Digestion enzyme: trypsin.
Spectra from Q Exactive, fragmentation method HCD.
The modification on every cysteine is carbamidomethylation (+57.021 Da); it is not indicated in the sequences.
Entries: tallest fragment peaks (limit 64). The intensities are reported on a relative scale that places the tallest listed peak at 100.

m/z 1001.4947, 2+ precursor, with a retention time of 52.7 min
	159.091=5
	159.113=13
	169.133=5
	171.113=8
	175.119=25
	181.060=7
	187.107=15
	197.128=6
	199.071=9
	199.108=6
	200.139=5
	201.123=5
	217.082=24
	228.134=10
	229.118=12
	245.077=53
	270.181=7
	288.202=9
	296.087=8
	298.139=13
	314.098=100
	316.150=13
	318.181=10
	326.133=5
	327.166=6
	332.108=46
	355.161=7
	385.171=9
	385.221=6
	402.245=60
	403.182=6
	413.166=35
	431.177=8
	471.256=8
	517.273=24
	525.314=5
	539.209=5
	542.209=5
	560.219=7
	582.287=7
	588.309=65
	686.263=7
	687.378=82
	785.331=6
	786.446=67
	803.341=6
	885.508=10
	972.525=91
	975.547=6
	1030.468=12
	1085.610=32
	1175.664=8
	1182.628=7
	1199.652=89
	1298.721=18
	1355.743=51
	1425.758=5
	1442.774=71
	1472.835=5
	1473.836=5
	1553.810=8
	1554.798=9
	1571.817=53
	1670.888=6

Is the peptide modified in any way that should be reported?
No reportable modification.

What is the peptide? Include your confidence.
DESVESGVNLWVVADNIR
Est. probability: 99%

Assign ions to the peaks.
314.098,b3-H2O
972.525,y8
1199.652,y10
687.378,y6
1442.774,y13
786.446,y7
588.309,y5
402.245,y3
1571.817,y14
245.077,b2
1355.743,y12
332.108,b3
413.166,b4-H2O
1085.610,y9
175.119,y1
517.273,y4
217.082,a2
1298.721,y11
187.107,SV internal
316.150,ESV internal
298.139,ESV-H2O internal
159.113,SV-CO internal
229.118,VE internal
1030.468,b10
228.134,NL internal
1554.798,y14-NH3
288.202,y2
431.177,b4
1553.810,y14-H2O
171.113,VA internal
270.181,VVA internal
686.263,b7-H2O
560.219,b5
1182.628,y10-NH3
403.182,a4
803.341,b8
385.221,y3-NH3
1670.888,y15
785.331,b8-H2O
200.139,NL-CO internal
542.209,b5-H2O
159.091,W immonium
1425.758,y13-NH3
201.123,VE-CO internal

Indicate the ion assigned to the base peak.
The ion at m/z 314.098 is b3-H2O, corresponding to the first 3 residues (DES), charge 1+ after loss of water.

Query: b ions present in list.
b2, b3, b4, b5, b8 and b10.

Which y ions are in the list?
y1, y2, y3, y4, y5, y6, y7, y8, y9, y10, y11, y12, y13, y14 and y15.